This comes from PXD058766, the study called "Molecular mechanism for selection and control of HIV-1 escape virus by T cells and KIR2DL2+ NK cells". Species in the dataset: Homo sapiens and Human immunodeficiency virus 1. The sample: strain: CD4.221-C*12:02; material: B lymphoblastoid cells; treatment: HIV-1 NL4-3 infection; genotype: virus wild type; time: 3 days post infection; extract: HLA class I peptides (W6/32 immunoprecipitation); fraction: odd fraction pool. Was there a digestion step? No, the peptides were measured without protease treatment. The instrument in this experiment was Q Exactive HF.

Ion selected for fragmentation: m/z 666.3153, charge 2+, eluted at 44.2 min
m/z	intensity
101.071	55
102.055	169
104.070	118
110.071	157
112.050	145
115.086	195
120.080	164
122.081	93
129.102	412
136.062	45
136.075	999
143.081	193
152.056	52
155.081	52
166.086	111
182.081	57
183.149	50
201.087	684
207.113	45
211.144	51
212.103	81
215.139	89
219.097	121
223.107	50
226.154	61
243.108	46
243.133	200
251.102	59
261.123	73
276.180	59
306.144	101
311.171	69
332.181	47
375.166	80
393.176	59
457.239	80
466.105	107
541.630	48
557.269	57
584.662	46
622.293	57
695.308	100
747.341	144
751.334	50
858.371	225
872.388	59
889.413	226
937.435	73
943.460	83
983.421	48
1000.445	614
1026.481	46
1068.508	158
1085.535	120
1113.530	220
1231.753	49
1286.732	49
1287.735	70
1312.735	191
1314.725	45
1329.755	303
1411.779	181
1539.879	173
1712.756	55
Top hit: AAYSVEHNQLEA, probability 99%
Modifications: none
Precursor mass error: +0.5 ppm
Intensity explained: 51%
Bond coverage: 6 of 11
From protein: Protein PRRC2C (PRRC2C, Q9Y520)
Location: 845-856
Annotation:
| m/z | ion |
|---|---|
| 219.097 | y2+ |
| 332.181 | y3+ |
| 1026.481 | y9+ |
| 143.081 | b2+ |
| 306.144 | b3+ |
| 393.176 | b4+ |
| 872.388 | b8+ |
| 1000.445 | b9+ |
| 1113.530 | b10+ |
| 557.269 | b10++ |
| 201.087 | y2-H2O+ |
| 375.166 | b4-H2O+ |
| 983.421 | b9-NH3+ |
| 115.086 | a2+ |
| 1085.535 | a10+ |
| 215.139 | internal-LE-CO |
| 223.107 | internal-YS-CO |
| 243.108 | internal-NQ |
| 243.133 | internal-LE |
| 251.102 | internal-YS |
| 101.071 | Q immonium |
| 102.055 | E immonium |
| 110.071 | H immonium |
| 136.075 | Y immonium |